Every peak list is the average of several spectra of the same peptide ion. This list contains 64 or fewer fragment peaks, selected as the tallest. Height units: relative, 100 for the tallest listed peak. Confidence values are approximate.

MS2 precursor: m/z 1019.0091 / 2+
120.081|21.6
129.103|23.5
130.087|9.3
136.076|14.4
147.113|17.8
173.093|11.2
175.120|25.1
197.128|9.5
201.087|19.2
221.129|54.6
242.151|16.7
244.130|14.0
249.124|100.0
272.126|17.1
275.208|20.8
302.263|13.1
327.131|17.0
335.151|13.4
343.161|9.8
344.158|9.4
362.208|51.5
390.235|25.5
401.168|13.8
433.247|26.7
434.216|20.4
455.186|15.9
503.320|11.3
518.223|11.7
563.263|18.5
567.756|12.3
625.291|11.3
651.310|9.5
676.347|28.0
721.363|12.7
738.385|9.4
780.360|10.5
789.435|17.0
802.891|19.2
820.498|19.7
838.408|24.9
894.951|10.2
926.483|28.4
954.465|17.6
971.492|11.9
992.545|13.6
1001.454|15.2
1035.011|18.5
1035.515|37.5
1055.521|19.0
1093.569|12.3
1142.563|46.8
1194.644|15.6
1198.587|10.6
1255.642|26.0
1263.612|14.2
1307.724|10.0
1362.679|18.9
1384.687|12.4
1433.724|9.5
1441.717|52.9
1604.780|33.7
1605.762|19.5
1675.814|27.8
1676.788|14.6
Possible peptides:
1. TFIAYGELSEHILEVC(+57.02)R (very high)
Chemical formula: C91H141N23O28S; Theoretical neutral mass: 2036.0037 Da; Share of listed intensity explained: 56%; Bond coverage: 15 of 16
Peak annotations:
120.08,imm. F
136.08,imm. Y
175.12,y1
221.13,a2
249.12,b2
335.15,y2
362.21,b3
433.25,b4
434.22,y3
563.26,y4
676.35,y5
721.36,y12++
789.44,y6
802.89,y13++
838.41,y14++
894.95,y15++
926.48,y7
1055.52,y8
1142.56,y9
1255.64,y10
1384.69,y11
1441.72,y12
1604.78,y13
1605.76,y13 isotope
1675.81,y14

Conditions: Species of origin: Escherichia coli. Fragmentation method: HCD.